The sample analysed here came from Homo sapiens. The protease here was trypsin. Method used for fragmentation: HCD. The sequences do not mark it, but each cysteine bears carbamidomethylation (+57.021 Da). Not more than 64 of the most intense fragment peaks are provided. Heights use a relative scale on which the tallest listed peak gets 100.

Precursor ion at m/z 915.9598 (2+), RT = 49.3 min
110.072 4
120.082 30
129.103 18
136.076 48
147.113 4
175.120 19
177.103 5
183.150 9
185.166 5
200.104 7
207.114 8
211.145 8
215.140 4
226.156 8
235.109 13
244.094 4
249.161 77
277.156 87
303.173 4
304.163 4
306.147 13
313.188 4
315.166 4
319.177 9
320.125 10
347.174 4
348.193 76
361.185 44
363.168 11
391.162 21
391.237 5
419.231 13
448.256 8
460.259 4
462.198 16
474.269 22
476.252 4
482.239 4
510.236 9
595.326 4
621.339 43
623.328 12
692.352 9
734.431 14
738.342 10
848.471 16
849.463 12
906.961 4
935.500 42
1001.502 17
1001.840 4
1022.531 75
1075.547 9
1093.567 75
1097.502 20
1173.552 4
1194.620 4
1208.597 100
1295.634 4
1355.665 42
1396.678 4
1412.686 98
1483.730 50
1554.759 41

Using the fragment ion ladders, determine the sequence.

The neutral mass of the precursor (m/z 915.9598, 2+) is 1829.905 Da.

Take water plus a proton (19.018) as the start and read the y series from the C-terminus:
y1 175.120: +156.102 = R
y2 304.163: +129.043 = E
y3 361.185: +57.022 = G
y4 474.269: +113.084 = L/I
y5 621.339: +147.070 = F
y7 848.471: +227.132 = a gap consistent with A + R, or L/I + N, or Q + V
y8 935.500: +87.029 = S
y9 1022.531: +87.031 = S
y10 1093.567: +71.036 = A
y11 1208.597: +115.030 = D
y12 1355.665: +147.068 = F
y13 1412.686: +57.021 = G
y14 1483.730: +71.044 = A
y15 1554.759: +71.029 = A
Beyond the last y ion, up to the whole peptide (MH+): 276.15 = a gap consistent with L/I + Y

b ions, from the N-terminus, starting at a proton (1.007):
b2 277.156: +276.149 = a gap consistent with L/I + Y
b3 348.193: +71.037 = A
b4 419.231: +71.038 = A
b5 476.252: +57.021 = G
b6 623.328: +147.076 = F
b 1097.502: +474.174 = a gap, not read here

Joining the ladders at b 1097.502 and y 848.471: 114.05 = N
Joining the ladders at b 1097.502 and y 621.339: 113.08 = L/I

Result: {276.149}AAGFDASSNLFLGER, incomplete where a mass is shown. Read L as L or I.

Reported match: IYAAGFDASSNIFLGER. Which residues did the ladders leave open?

- IY: calculated 276.147, observed 276.149
The whole peptide comes to 1829.895 Da, against 1829.905 measured.

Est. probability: 99%
Identified fragments: Imm-F = 120.082; Imm-Y = 136.076; y1 = 175.120; int. AAG = 200.104; int. YA-CO = 207.114; int. YA = 235.109; a2 = 249.161; b2 = 277.156; y2 = 304.163; int. YAA = 306.147; int. SNI = 315.166; int. GFD = 320.125; int. AAGF = 347.174; b3 = 348.193; y3 = 361.185; int. YAAG = 363.168; int. AGFD = 391.162; a4 = 391.237; b4 = 419.231; a5 = 448.256; y4 = 474.269; b5 = 476.252; a6 = 595.326; y5 = 621.339; b6 = 623.328; y7 = 848.471; p-H2O²⁺ = 906.961; y8 = 935.500; y9 = 1022.531; y10 = 1093.567; b11 = 1097.502; y11 = 1208.597; y12 = 1355.665; y13 = 1412.686; y14 = 1483.730; y15 = 1554.759